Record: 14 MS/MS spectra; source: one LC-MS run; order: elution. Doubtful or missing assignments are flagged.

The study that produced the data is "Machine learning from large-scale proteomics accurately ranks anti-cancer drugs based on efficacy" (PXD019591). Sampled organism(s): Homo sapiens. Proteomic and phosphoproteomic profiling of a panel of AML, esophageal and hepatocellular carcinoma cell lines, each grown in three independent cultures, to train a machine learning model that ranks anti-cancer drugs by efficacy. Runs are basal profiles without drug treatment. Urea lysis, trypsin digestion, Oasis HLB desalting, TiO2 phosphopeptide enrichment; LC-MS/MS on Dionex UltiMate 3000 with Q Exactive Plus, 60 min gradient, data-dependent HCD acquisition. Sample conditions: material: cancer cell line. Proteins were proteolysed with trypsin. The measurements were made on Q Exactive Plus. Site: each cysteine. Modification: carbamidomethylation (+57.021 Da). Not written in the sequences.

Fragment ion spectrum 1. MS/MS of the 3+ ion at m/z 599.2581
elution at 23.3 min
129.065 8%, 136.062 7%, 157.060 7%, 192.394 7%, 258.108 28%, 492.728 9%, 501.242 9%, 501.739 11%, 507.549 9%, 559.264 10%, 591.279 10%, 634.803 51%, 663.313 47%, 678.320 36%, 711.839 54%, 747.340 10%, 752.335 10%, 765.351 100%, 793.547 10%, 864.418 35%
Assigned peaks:
591.279	y6
678.320	y7 +S
765.351	y8 +S
864.418	y9 +V
501.242	y10^2+ +H
747.340	y8-18
492.728	y10-17^2+
634.803	y13-98^2+
663.313	y14-98^2+
711.839	y15-98^2+
157.060	b2-18
258.108	b3-18
501.739	y10^2+ isotope
Peptide matches: {"SSTPGS[Phospho]PTHVSSGSNASR": "85%"}

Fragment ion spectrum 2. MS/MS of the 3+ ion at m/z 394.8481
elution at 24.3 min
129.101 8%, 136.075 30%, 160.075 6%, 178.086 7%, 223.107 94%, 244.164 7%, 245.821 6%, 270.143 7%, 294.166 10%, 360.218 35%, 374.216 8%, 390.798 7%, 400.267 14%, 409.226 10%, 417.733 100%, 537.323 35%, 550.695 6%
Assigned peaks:
244.164	y2 +PK
400.267	y3 +R
537.323	y4 +H
129.101	y1-18
360.218	y6-98^2+
417.733	y7-98^2+
223.107	a2
294.166	int. HR
136.075	immonium Y
Peptide matches: {"SYDS[Phospho]LHRPK": "95%"}

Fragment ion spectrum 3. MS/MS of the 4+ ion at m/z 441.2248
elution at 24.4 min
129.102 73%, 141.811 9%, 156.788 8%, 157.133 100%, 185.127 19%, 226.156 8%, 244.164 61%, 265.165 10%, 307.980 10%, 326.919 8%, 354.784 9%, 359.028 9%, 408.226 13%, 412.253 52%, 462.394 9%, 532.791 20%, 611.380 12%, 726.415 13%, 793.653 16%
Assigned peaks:
244.164	y2 +PK
412.253	y4 +PA
611.380	y6 +AK
726.415	y7 +D
185.127	b2 +AL
129.102	y1-18
226.156	y2-18
532.791	y11-98^2+
157.133	a2
Peptide matches: {"ALASEKS[Phospho]PTADAKPAPK": "75%", "ALASEKSPT[Phospho]ADAKPAPK": "10%"}

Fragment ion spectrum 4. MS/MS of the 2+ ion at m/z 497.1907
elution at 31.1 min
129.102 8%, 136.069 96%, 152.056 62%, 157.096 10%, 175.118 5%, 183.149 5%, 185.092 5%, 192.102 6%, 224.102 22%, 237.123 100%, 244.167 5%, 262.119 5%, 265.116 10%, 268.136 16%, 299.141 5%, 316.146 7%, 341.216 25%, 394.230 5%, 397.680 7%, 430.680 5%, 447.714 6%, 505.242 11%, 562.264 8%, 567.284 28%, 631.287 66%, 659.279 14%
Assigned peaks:
505.242	y4
562.264	y5 +G
265.116	b2 +TY
129.102	y1-18
631.287	y6-98
316.146	y6-98^2+
397.680	y7-98^2+
237.123	a2
Peptide matches: {"TYS[Phospho]GPM[Oxidation]NK": "99%"}

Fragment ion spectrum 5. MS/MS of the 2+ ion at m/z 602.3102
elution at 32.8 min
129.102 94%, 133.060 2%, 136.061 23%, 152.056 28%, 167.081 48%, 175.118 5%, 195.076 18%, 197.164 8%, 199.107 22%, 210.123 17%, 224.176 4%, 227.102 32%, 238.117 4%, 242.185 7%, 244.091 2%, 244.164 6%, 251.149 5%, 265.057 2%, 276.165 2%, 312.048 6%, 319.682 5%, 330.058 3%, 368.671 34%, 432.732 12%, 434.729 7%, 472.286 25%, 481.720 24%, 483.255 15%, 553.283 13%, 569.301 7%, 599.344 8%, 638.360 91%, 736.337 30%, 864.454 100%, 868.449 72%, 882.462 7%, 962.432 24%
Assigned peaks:
175.118	y1 +R
276.165	y2 +T
472.286	y4 +PV
736.337	y6 +PS[Phospho]
368.671	y6^2+
962.432	y8 +PE
481.720	y8^2+
242.185	b2 +KI
638.360	y6-98
319.682	y6-98^2+
864.454	y8-98
432.732	y8-98^2+
224.176	b2-18
199.107	int. PE-28
227.102	int. PE
265.057	int. PS[Phospho]
Peptide matches: {"KIPEPS[Phospho]PVTR": "99%"}

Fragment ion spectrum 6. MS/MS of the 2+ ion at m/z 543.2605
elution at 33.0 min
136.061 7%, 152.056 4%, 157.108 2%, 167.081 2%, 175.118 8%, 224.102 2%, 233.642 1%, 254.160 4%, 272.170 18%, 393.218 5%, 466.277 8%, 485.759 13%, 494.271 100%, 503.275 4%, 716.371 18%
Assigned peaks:
175.118	y1 +R
272.170	y2 +P
157.108	y1-18
254.160	y2-18
716.371	b6-98
494.271	precursor-98^2+
Peptide matches: {"RDVYLS[Phospho]PR": "90%"}

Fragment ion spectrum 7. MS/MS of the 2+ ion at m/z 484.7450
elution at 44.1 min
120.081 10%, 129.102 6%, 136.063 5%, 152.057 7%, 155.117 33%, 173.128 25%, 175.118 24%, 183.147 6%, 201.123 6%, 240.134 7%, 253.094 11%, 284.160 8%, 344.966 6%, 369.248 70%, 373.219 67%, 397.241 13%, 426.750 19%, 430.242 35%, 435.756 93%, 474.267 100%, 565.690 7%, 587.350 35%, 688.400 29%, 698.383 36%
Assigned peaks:
175.118	y1 +R
373.219	y3 +PT
474.267	y4 +T
587.350	y5 +L
688.400	y6 +T
284.160	b3-98
397.241	b4-98
253.094	a2
435.756	precursor-98^2+
Peptide matches: {"S[Phospho]LTLTPTR": "98%"}

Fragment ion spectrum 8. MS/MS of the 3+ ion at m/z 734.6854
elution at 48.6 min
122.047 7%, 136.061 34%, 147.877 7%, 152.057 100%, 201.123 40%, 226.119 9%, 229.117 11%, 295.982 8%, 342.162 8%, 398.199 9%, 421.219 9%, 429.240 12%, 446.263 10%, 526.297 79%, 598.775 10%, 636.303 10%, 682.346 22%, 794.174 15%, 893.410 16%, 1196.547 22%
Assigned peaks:
429.240	y4
526.297	y5 +P
893.410	y8 +LSS[Phospho]
229.117	b2 +DL
1196.547	b11
598.775	b11^2+
682.346	y7-98
201.123	a2
Peptide matches: {"DLGTQNHTSELILSS[Phospho]PPGQK": "70%", "DLGTQNHTSELILS[Phospho]SPPGQK": "20%"}

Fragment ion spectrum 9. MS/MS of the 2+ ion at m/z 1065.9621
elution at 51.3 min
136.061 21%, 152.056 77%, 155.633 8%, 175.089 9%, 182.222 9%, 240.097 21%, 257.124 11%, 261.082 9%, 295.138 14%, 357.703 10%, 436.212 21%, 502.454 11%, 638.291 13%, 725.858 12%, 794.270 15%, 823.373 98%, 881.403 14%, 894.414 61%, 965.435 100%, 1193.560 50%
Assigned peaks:
436.212	y4
638.291	y6 +MA
823.373	y8 +GQ
894.414	y9 +A
965.435	y10 +A
1193.560	y12 +EV
175.089	a2
257.124	int. AGQ
Peptide matches: {"AMTLS[Phospho]PQEEVAAGQMASSSR": "85%", "AMT[Phospho]LSPQEEVAAGQMASSSR": "5%"}

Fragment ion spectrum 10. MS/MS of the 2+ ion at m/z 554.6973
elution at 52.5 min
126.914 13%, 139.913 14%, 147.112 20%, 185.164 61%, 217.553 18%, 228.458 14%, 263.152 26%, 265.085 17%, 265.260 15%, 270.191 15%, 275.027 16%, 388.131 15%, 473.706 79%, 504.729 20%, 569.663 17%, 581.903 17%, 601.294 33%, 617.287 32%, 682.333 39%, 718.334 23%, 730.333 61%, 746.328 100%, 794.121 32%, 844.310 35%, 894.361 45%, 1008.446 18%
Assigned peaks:
265.085	y2 +MD
270.191	b2 +RL
844.310	b6
617.287	b5-98
746.328	b6-98
Peptide matches: {"RLM[Oxidation]S[Phospho]MEMD": "55%", "RLMS[Phospho]M[Oxidation]EMD": "35%"}

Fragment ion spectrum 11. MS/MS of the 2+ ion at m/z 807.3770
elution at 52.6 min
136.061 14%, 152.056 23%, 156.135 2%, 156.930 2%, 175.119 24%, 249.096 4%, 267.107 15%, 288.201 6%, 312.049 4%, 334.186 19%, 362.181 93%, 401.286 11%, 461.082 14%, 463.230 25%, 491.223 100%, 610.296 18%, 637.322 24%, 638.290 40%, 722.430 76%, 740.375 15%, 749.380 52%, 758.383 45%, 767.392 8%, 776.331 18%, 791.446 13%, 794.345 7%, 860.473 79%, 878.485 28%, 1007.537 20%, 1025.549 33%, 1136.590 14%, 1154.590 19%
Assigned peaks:
175.119	y1 +R
288.201	y2 +L
401.286	y3 +L
722.430	y6 +PSH
362.181	b3 +[Gln->pyro-Glu]-QLH
491.223	b4 +E
638.290	b5 +F
791.446	y7-98
878.485	y8-98
1025.549	y9-98
1154.590	y10-98
794.345	b7-98
334.186	a3
463.230	a4
610.296	a5
758.383	precursor-98^2+
249.096	int. HE-18
267.107	int. HE
Peptide matches: {"[Gln->pyro-Glu]-QLHEFSS[Phospho]PSHLLR": "95%"}

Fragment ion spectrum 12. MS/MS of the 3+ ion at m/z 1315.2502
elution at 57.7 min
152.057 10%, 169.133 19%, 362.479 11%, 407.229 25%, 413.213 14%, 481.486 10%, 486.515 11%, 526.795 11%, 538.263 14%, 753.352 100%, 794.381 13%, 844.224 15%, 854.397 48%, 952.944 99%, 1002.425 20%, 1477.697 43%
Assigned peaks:
413.213	y3 +HEK
753.352	y6 +PQD
854.397	y7 +T
1477.697	y13
407.229	b4
538.263	b5 +M
952.944	y18-98^2+
Peptide matches: {"[Gln->pyro-Glu]-QVPVMQGTGM[Oxidation]QGASIQGGSQPGGFS[Phospho]PGQNQVTPQDHEK": "60%"}

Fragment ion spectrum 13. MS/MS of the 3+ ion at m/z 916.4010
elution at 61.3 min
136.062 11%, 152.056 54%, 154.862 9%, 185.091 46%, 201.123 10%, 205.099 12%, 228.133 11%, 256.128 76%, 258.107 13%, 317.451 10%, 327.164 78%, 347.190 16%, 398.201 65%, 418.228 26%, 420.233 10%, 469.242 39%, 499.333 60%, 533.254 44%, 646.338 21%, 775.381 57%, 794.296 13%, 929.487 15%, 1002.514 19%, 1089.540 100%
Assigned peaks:
347.190	y3 +AEK
418.228	y4 +A
533.254	y5 +D
646.338	y6 +L
775.381	y7 +E
1002.514	y9 +NL
1089.540	y10 +S
205.099	a2
258.107	int. DAA
Peptide matches: {"MTNNEDSLS[Phospho]PTSSTLSNLELDAAEK": "50%", "MTNNEDSLSPTSS[Phospho]TLSNLELDAAEK": "10%", "MTNNEDSLSPTS[Phospho]STLSNLELDAAEK": "5%", "MTNNEDSLSPTSST[Phospho]LSNLELDAAEK": "5%"}

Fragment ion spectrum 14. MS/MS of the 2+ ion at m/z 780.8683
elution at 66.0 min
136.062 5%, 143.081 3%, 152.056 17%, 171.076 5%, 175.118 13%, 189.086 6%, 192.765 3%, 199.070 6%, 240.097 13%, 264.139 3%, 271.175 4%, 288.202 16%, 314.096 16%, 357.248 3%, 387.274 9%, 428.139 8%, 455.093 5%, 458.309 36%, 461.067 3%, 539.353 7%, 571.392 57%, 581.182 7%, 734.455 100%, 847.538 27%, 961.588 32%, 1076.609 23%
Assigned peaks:
175.118	y1 +R
288.202	y2 +L
387.274	y3 +V
458.309	y4 +A
571.392	y5 +L
734.455	y6 +Y
847.538	y7 +L
961.588	y8 +N
1076.609	y9 +D
189.086	b2 +TS
271.175	y2-17
171.076	b2-18
Peptide matches: {"TSS[Phospho]EDNLYLAVLR": "65%", "TS[Phospho]SEDNLYLAVLR": "25%", "T[Phospho]SSEDNLYLAVLR": "5%"}